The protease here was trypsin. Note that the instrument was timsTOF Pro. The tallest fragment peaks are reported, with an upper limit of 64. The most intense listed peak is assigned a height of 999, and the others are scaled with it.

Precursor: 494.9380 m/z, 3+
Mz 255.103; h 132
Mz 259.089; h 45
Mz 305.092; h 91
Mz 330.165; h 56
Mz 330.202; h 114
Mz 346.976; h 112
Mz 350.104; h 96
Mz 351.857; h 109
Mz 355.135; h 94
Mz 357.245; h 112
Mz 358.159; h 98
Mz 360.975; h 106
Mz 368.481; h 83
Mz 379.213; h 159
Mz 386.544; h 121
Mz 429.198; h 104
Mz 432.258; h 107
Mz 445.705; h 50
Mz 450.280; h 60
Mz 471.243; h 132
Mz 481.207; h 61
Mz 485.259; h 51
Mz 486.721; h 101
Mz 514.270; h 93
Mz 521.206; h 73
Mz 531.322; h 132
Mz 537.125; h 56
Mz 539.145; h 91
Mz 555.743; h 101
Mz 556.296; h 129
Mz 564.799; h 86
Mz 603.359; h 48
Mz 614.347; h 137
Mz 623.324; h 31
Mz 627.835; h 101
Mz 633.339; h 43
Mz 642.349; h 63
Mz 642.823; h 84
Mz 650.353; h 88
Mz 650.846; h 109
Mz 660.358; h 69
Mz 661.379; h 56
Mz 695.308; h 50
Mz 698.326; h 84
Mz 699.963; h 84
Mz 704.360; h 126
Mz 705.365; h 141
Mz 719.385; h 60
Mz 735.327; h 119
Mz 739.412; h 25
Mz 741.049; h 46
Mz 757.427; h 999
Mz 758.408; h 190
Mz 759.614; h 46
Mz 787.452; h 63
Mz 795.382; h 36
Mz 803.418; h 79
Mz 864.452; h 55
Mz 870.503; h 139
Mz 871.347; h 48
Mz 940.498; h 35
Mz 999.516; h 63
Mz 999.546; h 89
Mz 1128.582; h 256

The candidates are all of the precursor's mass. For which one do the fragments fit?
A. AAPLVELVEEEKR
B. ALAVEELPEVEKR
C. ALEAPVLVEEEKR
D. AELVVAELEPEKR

B, that is, ALAVEELPEVEKR.

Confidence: probable, 90%
Peak labels: 432.258 (y3 +EKR); 531.322 (y4 +V); 660.358 (y5 +E); 757.427 (y6 +P); 379.213 (y6^2); 870.503 (y7 +L); 999.546 (y8 +E); 1128.582 (y9 +E); 564.799 (y9^2); 642.349 (y5-H2O); 739.412 (y6-H2O); 556.296 (y9-NH3^2); 358.159 (internal-VEE); 429.198 (internal-AVEE); 471.243 (internal-VEEL)